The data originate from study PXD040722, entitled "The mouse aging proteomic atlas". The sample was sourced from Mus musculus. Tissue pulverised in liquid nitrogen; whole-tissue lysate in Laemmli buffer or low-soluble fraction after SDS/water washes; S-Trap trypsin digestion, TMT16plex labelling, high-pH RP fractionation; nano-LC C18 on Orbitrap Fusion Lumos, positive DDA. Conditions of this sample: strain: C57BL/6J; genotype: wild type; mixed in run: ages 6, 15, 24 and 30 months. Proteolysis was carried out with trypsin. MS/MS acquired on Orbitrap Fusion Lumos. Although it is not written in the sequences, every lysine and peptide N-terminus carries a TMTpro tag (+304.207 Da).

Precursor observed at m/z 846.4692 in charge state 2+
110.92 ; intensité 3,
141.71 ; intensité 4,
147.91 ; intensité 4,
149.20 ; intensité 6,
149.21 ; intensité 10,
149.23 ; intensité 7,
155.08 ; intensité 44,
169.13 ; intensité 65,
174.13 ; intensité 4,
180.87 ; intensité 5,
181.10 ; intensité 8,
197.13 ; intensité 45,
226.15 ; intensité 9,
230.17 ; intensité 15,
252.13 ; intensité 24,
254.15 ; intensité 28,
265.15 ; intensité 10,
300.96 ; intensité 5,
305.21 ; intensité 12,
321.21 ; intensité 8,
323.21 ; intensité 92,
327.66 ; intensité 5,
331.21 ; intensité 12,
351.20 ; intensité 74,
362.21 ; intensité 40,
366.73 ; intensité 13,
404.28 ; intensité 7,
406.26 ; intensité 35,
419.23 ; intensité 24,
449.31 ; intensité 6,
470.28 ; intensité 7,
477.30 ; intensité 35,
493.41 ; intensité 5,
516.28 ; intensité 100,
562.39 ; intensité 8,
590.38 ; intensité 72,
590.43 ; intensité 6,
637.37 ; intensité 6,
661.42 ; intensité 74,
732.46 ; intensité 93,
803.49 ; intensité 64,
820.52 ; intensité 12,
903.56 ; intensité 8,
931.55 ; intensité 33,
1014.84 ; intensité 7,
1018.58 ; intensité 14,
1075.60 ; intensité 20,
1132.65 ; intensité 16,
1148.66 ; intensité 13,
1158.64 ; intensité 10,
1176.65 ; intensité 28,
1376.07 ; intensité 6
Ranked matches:
1. TAIAAAQSGTPGPVF: 99%
Calculated monoisotopic mass: 1690.9215 Da; From protein: 2-hydroxyacyl-CoA lyase 2 (Ilvbl, Q8BU33); Position in protein: 191-205; Species: Mus musculus; Measured neutral mass: 1690.924 Da; Cleavage: one end was not made by the enzyme; Residues the ladder does not order: V14-F15
Peaks accounted for:
  265.15 y2 +VF
  362.21 y3 +P
  419.23 y4 +G
  516.28 y5 +P
  406.26 b1 +T
  477.30 b2 +A
  590.38 b3 +I
  661.42 b4 +A
  732.46 b5 +A
  803.49 b6 +A
  931.55 b7 +Q
  1018.58 b8 +S
  1075.60 b9 +G
  1176.65 b10 +T
  1158.64 b10-H2O
  449.31 a2
  562.39 a3
  903.56 a7
  1148.66 a10
  155.08 internal-PG
  169.13 internal-PV-CO
  197.13 internal-PV
  252.13 internal-PGP
  254.15 internal-GPV
  351.20 internal-PGPV
  305.21 whole tag